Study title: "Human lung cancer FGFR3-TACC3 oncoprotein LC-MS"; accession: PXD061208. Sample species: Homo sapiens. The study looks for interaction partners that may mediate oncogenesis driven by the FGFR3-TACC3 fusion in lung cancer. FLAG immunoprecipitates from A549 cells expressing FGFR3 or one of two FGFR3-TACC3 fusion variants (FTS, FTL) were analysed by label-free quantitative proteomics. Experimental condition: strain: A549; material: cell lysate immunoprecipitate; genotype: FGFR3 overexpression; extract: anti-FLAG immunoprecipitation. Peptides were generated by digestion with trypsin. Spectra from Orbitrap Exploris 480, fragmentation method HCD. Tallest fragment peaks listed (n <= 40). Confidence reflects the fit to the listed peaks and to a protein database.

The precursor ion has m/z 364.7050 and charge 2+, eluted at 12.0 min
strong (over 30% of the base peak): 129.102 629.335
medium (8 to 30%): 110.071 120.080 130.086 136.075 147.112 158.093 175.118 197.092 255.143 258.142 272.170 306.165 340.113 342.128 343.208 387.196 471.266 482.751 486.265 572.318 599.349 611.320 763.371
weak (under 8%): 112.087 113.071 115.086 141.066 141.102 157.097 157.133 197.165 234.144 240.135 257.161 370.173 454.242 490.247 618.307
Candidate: VGTQAPR - 99%
Modified residues: none; Elemental formula: C30H53N11O10; Monoisotopic mass: 727.3977 Da; Mass error: -3.1 ppm; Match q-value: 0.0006; From protein: Treacle protein (TCOF1, Q13428); Location: 661-667; Taxon: Homo sapiens; Precursor neutral mass: 727.395 Da; Order not fixed by the main ion series: none
Peak annotations: 112.087 -> imm(R-NH3), 129.102 -> a2, 157.097 -> b2, 158.093 -> y1-NH3, 175.118 -> y1, 240.135 -> b3-H2O, 255.143 -> y2-NH3, 258.142 -> b3, 272.170 -> y2, 306.165 -> y6-H2O++, 343.208 -> y3, 454.242 -> y4-NH3, 471.266 -> y4, 572.318 -> y5, 611.320 -> y6-H2O, 629.335 -> y6